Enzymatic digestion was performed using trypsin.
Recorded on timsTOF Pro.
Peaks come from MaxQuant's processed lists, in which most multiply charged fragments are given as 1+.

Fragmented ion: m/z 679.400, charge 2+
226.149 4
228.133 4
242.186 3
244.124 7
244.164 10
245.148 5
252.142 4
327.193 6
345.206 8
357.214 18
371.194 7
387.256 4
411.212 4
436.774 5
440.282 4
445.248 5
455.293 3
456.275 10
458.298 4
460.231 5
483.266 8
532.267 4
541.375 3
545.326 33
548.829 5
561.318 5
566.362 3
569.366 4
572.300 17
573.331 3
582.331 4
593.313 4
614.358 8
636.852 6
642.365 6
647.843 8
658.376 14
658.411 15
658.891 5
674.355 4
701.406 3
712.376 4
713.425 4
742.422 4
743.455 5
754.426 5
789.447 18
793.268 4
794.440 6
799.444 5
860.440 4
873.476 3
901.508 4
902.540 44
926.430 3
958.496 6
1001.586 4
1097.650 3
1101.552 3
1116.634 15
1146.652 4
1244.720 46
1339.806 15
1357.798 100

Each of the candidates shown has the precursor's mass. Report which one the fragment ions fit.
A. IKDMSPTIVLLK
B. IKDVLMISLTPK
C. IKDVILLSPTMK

Answer: B
How many b and y ions does each candidate match? 5 for A, 13 for B and 9 for C.

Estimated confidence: high
Peak assignments: b2 (242.186), y2 (244.164), b3 (357.214), y4-H2O (440.282), internal LMIS (445.248), b4 (456.275), y4 (458.298), y5 (545.326), b10-H2O++ (548.829), b5 (569.366), y11-NH3++ (614.358), y6 (658.411), y7 (789.447), y8 (902.540), y9 (1001.586), y10 (1116.634), y11 (1244.720), parent (1357.798)